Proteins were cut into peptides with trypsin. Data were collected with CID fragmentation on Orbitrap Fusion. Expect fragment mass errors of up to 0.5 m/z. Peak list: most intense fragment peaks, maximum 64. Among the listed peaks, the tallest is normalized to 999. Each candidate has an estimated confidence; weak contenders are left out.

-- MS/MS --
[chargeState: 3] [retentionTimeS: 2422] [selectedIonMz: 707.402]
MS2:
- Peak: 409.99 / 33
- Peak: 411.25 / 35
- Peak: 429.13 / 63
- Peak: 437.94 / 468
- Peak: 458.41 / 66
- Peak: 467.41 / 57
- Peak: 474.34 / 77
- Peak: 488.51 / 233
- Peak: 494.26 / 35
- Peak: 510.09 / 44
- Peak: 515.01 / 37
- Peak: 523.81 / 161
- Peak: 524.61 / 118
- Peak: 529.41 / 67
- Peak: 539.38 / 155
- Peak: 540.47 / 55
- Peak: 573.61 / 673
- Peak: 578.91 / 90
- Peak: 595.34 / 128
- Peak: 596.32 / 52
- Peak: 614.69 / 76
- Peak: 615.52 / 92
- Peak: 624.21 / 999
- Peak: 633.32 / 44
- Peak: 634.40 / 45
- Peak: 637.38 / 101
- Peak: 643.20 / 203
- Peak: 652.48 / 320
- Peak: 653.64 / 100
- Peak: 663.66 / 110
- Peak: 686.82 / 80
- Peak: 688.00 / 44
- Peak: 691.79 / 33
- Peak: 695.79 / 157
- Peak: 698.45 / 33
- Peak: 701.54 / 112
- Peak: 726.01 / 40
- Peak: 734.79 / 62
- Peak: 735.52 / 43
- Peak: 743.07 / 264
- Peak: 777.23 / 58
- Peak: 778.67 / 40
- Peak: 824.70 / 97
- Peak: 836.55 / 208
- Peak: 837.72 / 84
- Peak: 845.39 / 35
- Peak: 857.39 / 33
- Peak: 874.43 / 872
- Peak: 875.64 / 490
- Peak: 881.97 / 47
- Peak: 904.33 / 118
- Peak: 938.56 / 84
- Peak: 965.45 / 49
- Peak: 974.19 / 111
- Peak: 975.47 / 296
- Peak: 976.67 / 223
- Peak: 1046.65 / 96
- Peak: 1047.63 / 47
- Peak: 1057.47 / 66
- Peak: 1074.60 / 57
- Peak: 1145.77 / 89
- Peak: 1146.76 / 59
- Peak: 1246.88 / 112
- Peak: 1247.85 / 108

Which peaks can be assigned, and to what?
633.32 = y(5)+; 777.23 = y(7)+; 874.43 = y(8)+; 437.94 = y(8)++; 975.47 = y(9)+; 488.51 = y(9)++; 1074.60 = y(10)+; 643.20 = y(12)++; 734.79 = y(14)++; 539.38 = b(3)+; 652.48 = b(4)+; 836.55 = b(6)+; 1046.65 = b(8)+; 523.81 = b(8)++; 1145.77 = b(9)+; 573.61 = b(9)++; 1246.88 = b(10)+; 624.21 = b(10)++; 857.39 = y(8)-NH3+; 1057.47 = y(10)-NH3+; 663.66 = b(11)-H2O++; 540.47 = b(3)+ iso1; 653.64 = b(4)+ iso1; 837.72 = b(6)+ iso1; 1047.63 = b(8)+ iso1; 1146.76 = b(9)+ iso1; 1247.85 = b(10)+ iso1

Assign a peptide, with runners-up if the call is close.
[TMT6plex]-PLVLPSPLVTPGSNSQER (0.99)

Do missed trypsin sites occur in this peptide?
None were missed.

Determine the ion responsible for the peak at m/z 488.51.
The peak at m/z 488.51 comes from y(9)++, that is, the last 9 residues (TPGSNSQER), charge 2+.

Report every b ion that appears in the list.
b3, b4, b6, b8, b9 and b10.